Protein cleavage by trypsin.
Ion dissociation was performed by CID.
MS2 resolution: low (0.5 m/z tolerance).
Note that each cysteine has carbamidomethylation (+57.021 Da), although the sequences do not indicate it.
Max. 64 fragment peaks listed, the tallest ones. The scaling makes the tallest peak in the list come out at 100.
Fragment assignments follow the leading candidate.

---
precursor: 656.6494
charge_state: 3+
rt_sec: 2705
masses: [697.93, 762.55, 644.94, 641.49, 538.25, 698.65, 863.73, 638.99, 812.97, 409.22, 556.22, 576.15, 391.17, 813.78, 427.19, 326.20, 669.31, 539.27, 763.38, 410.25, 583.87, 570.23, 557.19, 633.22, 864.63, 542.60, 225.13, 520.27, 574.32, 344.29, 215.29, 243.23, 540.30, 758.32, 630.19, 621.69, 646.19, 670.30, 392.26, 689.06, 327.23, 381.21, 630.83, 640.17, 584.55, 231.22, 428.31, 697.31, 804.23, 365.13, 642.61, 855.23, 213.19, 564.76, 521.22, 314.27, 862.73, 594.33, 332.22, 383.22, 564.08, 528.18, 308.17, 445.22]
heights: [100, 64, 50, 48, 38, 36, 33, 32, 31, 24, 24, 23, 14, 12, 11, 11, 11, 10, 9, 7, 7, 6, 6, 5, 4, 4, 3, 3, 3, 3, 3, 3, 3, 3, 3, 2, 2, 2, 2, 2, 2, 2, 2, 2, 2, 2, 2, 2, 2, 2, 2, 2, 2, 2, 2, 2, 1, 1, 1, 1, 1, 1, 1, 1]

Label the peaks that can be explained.
b2-H2O 225.13
b2 243.23
b3-H2O 326.20
b3 344.29
b4-H2O or y7 2+ 427.19
b5-H2O 556.22
b5-H2O iso1 557.19
b5 574.32
y15 3+ 576.15
y10 2+ 583.87
y11 2+ 641.49
b6-H2O 669.31
b6-H2O iso1 670.30
y12 2+ 697.93
y13 2+ 762.55
y14 2+ 812.97
y15 2+ 863.73

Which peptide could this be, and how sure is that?
ELTTEIDSNIEQMSSHK(+6) 99%

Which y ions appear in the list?
y10, y11, y12, y13, y14 and y15.

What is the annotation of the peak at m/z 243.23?
You are looking at b2 at m/z 243.23, which corresponds to the first 2 residues (EL), charge 1+.